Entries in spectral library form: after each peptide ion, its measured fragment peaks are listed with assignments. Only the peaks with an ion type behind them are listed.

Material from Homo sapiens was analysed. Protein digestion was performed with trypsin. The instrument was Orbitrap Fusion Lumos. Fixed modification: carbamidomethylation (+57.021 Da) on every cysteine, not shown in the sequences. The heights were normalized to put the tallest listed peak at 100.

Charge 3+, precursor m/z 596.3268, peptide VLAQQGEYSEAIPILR
- 158.09 4 <y1-NH3>
- 175.12 18 <y1>
- 185.16 7 <a2>
- 199.07 5 <int. SE-H2O>
- 213.16 8 <b2>
- 217.08 6 <int. SE>
- 249.67 13 <y4^2>
- 288.12 3 <int. SEA>
- 401.28 4 <y3>
- 498.34 100 <y4>
- 540.31 4 <b5>
- 611.42 13 <y5>
- 682.46 20 <y6>
- 726.38 12 <b7>
- 811.50 7 <y7>
- 889.44 7 <b8>
- 898.53 10 <y8>
- 958.45 6 <b9-H2O>
- 976.47 5 <b9>
Reliability: 99%

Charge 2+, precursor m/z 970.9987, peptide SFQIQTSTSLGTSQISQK
- 207.11 60 <a2>
- 235.11 27 <b2>
- 362.20 47 <y3>
- 363.17 100 <b3>
- 690.38 31 <y6>
- 791.42 25 <y7>
- 848.45 86 <y8>
- 961.55 24 <y9>
- 1048.57 41 <y10>
- 1149.61 42 <y11>
- 1236.65 63 <y12>
- 1337.70 78 <y13>
- 1338.66 39 <b13>
- 1465.76 42 <y14>
Reliability: 99%

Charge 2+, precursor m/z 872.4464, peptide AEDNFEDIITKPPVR
- 173.09 12 <a2>
- 175.12 25 <y1>
- 230.15 8 <int. TK>
- 468.29 100 <y4>
- 697.44 30 <y6>
- 810.52 38 <y7>
- 923.61 14 <y8>
- 1038.63 30 <y9>
- 1167.67 24 <y10>
Reliability: 99%

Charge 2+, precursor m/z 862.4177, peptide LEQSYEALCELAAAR
- 175.12 27 <y1>
- 198.09 15 <int. QS-H2O>
- 215.14 32 <a2>
- 216.10 12 <int. QS>
- 240.10 15 <int. EQ-H2O>
- 243.13 36 <b2>
- 246.16 9 <y2>
- 258.11 12 <int. EQ>
- 293.11 13 <int. YE>
- 317.19 27 <y3>
- 371.19 16 <b3>
- 379.16 6 <int. QSY>
- 380.14 7 <int. SYE>
- 388.23 28 <y4>
- 403.16 6 <int. LCE>
- 440.21 10 <b4-H2O>
- 458.23 10 <b4>
- 501.31 20 <y5>
- 630.36 15 <y6>
- 732.35 20 <y13-H2O^2>
- 790.39 79 <y7>
- 903.47 66 <y8>
- 974.51 100 <y9>
- 1085.54 15 <y10-H2O>
- 1103.55 94 <y10>
- 1266.61 57 <y11>
- 1353.65 77 <y12>
- 1463.70 7 <y13-H2O>
- 1464.69 13 <y13-NH3>
- 1481.70 20 <y13>
Reliability: 99%